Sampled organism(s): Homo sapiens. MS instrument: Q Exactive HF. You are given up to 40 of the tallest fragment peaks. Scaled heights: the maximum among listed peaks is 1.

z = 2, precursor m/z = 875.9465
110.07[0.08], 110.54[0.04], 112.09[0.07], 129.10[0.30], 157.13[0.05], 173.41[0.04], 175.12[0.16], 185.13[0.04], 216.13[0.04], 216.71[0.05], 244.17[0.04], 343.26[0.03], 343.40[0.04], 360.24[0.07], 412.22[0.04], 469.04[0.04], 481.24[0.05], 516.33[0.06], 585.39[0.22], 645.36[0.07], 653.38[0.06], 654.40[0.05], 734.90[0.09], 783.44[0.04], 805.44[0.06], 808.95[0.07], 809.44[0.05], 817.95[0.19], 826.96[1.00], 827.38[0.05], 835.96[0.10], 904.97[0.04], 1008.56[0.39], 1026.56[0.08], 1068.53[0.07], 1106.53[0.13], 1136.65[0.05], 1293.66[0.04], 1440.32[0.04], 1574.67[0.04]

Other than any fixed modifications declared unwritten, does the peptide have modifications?
Yes. To report: phosphorylation on S11.

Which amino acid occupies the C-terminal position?
Arginine [R].

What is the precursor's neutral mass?
The expression (m/z − 1.00728) × 2 evaluates to 1749.878 Da.

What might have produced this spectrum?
{"AIGSTSKPQES(+79.97)PKGKR": "99%"}

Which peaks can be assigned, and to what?
112.09 R-NH3 immonium | 157.13 a2 | 175.12 y1 | 185.13 b2 | 216.13 int. SK | 360.24 y3 | 412.22 b5-H2O | 585.39 y5 | 645.36 b7 | 654.40 y6-H3PO4 | 734.90 y14-H3PO4++ | 783.44 y7-H3PO4 | 826.96 precursor-H3PO4++ | 1008.56 y9-H3PO4 | 1068.53 b11-H3PO4 | 1106.53 y9 | 1136.65 y10-H3PO4

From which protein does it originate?
DNA repair protein XRCC1 (XRCC1, P18887), residues 231 to 246.

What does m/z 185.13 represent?
The signal at m/z 185.13 is annotated b2: the first 2 residues (AI), charge 1+.

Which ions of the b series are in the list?
b2 and b7.

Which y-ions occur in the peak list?
y1, y3, y5 and y9.